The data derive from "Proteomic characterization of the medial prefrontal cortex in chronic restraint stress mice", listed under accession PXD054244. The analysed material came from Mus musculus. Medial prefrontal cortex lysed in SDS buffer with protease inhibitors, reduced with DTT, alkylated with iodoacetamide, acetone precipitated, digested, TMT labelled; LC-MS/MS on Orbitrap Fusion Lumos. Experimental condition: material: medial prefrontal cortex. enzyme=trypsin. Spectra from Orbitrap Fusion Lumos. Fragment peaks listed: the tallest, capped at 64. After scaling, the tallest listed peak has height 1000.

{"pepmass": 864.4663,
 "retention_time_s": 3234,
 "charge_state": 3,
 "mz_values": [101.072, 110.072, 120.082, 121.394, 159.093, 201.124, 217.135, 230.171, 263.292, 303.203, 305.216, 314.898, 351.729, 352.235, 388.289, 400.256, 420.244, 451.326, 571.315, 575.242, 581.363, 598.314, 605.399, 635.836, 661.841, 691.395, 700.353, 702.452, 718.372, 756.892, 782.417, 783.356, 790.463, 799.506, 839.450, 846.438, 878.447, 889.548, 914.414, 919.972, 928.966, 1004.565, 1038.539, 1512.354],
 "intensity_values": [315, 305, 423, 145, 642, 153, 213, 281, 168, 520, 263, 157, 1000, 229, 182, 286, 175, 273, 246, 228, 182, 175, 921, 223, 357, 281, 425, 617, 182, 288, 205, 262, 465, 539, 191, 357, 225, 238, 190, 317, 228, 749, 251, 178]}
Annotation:
120.082	imm F
159.093	imm W
201.124	int TV
303.203	y(3)^2
305.216	intact tag
351.729	y(4)^2
400.256	y(5)^2
420.244	b(1)
451.326	y(1)
605.399	y(3)
691.395	b(4)
702.452	y(4)
790.463	b(5)
799.506	y(5)
1004.565	b(7)
Possible sequences: {"[+304.2071]-DGITVVDWPFDDGAPPPGK[+304.2071]": "99%"}
PTMs: a TMTpro tag on the N-terminus and a TMTpro tag on K19 | Matched intensity: 51% | Protein match: Protein tyrosine phosphatase type IVA 3 (Ptp4a3, Q9D658) | Position in protein: 61-79 | Species: Mus musculus | Stretches of unproven order: G2-T4, V6-D7, W8-A14, P17-G18